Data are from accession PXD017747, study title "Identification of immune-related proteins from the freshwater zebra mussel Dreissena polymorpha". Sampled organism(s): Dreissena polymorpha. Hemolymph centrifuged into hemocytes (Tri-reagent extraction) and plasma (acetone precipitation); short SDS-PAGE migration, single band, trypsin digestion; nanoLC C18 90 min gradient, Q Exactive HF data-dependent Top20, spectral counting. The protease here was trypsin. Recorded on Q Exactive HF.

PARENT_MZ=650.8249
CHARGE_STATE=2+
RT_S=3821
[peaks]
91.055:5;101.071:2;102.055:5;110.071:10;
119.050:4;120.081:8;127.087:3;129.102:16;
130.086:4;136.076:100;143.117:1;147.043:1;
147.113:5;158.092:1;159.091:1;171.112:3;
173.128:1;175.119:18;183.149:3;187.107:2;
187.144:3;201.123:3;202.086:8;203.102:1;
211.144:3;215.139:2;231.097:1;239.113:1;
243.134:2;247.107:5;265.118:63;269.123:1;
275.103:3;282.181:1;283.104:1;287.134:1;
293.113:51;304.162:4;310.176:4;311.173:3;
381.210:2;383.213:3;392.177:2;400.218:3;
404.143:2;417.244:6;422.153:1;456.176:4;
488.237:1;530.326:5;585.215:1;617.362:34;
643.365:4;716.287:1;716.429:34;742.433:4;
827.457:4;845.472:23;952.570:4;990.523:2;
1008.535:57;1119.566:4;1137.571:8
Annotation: y1 175.119, y2 304.162, y3 417.244, y4 530.326, y5 617.362, y6 716.429, y7 845.472, y8 1008.535, y9 1137.571, b2 293.113, b3 456.176, b4 585.215, y1-NH3 158.092, y2-NH3 287.134, y3-NH3 400.218, y7-H2O 827.457, y8-H2O 990.523, y9-H2O 1119.566, b2-H2O 275.103, a2 265.118, internal SL-CO 173.128, internal VS 187.107, internal SL 201.123, internal LE-CO 215.139, internal LE 243.134, internal EYE-H2O 404.143, internal EYE 422.153, imm E 102.055, imm Y 136.076
Best candidate: YEYEVSLLER, 99%
Modifications: none
Calculated mass: 1299.6347 Da
Precursor error: +0.4 ppm
Explained intensity: 79%
Cleavages seen: 9 of 9
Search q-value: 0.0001
Protein match: C1q domain-containing protein (DPMN_192655, A0A9D3Y630)
Protein's organism: Dreissena polymorpha
Order not fixed by the main ion series: none